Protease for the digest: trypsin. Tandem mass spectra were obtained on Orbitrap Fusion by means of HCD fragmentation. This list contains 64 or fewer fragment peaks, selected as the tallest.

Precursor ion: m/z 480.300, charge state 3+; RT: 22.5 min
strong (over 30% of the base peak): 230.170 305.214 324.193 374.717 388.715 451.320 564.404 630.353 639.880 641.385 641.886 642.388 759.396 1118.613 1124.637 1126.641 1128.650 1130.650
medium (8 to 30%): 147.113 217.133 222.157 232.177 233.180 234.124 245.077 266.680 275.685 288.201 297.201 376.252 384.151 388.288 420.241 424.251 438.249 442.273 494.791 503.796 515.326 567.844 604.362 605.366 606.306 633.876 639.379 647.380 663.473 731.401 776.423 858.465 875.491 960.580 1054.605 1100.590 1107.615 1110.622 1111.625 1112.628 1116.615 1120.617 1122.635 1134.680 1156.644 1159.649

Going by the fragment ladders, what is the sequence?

The precursor sits at m/z 480.300 with charge 3+, so the neutral mass is 1437.878 Da.

Start at 19.018 (water plus a proton) and follow the y series from the C-terminus:
y1 451.320: +432.302 = K(+304.21)
y2 564.404: +113.084 = L/I
y3 663.473: +99.069 = V
What is left from the last y ion to MH+: 775.41 = residues not identified by this step

b-ion ladder, read starting at the N-terminus, from a single proton (1.007):
b1 376.252: +375.245 = A with the terminal +304.21
b3 647.380: +271.128 = possibly D + R
b4 776.423: +129.043 = E
b5 875.491: +99.068 = V
Final b -> MH+ less water: 545.38 = possibly K(+304.21) + L/I

From these steps alone: [TMTpro]-A(271.128 Da)EVLK[TMTpro]. Leu and Ile weigh the same, so both are written L.

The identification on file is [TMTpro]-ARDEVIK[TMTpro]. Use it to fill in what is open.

The gap of 271.128 is RD, calculated 271.128.
Total: 1437.880 Da calculated, 1437.878 Da from the precursor.

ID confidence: confident
Ion assignments: 266.680 -> b2(2+), 305.214 -> cleaved tag, 324.193 -> b3(2+), 376.252 -> b1, 388.715 -> b4(2+), 438.249 -> b5(2+), 451.320 -> y1, 494.791 -> b6(2+), 515.326 -> b2-NH3, 564.404 -> y2, 630.353 -> b3-NH3, 647.380 -> b3, 663.473 -> y3, 759.396 -> b4-NH3, 776.423 -> b4, 858.465 -> b5-NH3, 875.491 -> b5